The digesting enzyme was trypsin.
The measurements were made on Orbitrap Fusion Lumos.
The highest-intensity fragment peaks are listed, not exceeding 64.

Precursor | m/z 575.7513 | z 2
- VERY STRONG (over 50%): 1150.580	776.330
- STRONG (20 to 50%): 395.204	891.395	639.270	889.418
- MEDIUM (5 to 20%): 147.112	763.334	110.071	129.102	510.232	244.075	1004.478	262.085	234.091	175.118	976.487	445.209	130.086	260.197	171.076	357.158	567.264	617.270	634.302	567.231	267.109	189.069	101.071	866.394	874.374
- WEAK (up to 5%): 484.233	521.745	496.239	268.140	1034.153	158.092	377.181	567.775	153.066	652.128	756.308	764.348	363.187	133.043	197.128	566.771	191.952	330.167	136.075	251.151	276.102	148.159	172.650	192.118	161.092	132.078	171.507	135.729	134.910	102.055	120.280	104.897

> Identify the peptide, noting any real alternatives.
C[+57.0215]TLHEDYGR
Match probability: 99%

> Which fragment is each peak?
102.055 = imm E; 110.071 = imm H; 133.043 = a1+; 136.075 = imm Y; 158.092 = y1-NH3+; 175.118 = y1+; 234.091 = a2+; 244.075 = b2-H2O+; 251.151 = internal LH; 262.085 = b2+; 267.109 = internal HE; 357.158 = b3-H2O+; 395.204 = y3+; 445.209 = y7++; 510.232 = y4+; 567.231 = precursor-NH3++; 639.270 = y5+; 756.308 = b6+; 776.330 = y6+; 889.418 = y7+